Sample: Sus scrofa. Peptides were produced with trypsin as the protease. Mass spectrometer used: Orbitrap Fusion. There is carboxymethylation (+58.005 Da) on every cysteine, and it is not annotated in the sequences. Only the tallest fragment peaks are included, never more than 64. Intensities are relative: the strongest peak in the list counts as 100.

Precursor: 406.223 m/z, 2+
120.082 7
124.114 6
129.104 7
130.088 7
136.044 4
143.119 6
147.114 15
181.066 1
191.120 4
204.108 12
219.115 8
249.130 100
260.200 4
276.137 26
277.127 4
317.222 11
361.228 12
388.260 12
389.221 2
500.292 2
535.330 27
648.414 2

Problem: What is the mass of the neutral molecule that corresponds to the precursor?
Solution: 810.431 Da, which is the difference m/z − 1.00728 multiplied by 2.

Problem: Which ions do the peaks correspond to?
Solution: 120.082 -> imm. F, 129.104 -> y1-H2O, 130.088 -> y1-NH3, 136.044 -> a1, 147.114 -> y1, 191.120 -> internal FA-CO, 219.115 -> internal FA, 249.130 -> a2, 260.200 -> y2, 276.137 -> internal FAG, 277.127 -> b2, 317.222 -> y3, 388.260 -> y4, 389.221 -> internal IFAG, 535.330 -> y5, 648.414 -> y6

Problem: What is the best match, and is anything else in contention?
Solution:
* M[Dioxidation]IFAGIK (90%)

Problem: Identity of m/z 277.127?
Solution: Peak m/z 277.127 -> b2: the first 2 residues (MI), charge 1+.

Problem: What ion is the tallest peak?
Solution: Identity of m/z 249.130: a2 - the first 2 residues (MI), charge 1+, minus CO.